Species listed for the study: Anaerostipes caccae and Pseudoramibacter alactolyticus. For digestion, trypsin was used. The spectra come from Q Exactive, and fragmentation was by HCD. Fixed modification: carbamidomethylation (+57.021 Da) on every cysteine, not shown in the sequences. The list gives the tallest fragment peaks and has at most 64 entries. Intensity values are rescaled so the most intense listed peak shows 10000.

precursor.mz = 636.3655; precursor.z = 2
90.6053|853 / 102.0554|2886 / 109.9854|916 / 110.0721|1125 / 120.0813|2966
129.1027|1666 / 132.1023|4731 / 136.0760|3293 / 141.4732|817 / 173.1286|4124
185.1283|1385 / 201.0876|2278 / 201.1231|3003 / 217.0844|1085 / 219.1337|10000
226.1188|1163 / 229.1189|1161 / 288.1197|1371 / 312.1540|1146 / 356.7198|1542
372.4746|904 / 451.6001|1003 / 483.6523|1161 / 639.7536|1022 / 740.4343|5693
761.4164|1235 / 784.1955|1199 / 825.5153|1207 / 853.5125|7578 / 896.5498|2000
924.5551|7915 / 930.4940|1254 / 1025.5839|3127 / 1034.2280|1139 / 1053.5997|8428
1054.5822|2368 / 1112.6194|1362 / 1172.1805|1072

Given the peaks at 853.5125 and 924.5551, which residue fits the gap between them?
gap=71.0426; residue=alanine (A); residue mass=71.0371

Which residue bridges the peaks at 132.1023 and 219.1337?
The gap comes to 87.0314. The residue that fits is serine (S), residue mass 87.0320.

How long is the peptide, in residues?
Its length is 11 residues.

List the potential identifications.
DLIREIIAESI
P(correct): 0.99
Other contenders: nothing close

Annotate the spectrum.
132.1023: y1 +I, 219.1337: y2 +S, 229.1189: b2 +DL, 740.4343: b6, 853.5125: b7 +I, 924.5551: b8 +A, 1053.5997: b9 +E, 201.1231: a2, 185.1283: int(IA), 201.0876: int(AE), 217.0844: int(ES), 288.1197: int(AES), 102.0554: imm. E

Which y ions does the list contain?
y1 and y2.

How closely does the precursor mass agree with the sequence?
The theoretical value, m/z 636.3639, yields a relative error of +2.5 ppm.